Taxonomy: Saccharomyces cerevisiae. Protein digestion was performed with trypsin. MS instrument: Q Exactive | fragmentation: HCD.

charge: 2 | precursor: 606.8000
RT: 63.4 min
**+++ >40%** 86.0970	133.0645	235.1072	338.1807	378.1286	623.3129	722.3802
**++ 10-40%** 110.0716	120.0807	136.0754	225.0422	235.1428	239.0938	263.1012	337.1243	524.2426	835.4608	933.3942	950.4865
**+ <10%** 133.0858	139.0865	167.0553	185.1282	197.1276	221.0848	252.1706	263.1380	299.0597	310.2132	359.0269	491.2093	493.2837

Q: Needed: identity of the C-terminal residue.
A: R, arginine.

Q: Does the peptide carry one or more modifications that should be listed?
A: No, none to report.

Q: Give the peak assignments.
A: {"b3": 378.1286, "a2": 235.1072, "y5": 623.3129, "y2": 338.1807, "L/I immonium": 86.0970, "y6": 722.3802, "F immonium": 120.0807, "b2": 263.1012, "y8": 950.4865, "Y immonium": 136.0754, "y7": 835.4608, "y4": 524.2426, "b4": 491.2093}

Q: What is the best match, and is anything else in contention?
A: DFDLVVADYR, 0.99

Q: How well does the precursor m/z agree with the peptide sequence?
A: Error +2.6 ppm vs. calculated m/z 606.7984.

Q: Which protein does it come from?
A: Ribosome biogenesis protein UTP30 (UTP30, P36144), residues 121 to 130.

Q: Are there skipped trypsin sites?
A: None present.

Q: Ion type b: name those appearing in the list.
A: b2, b3 and b4.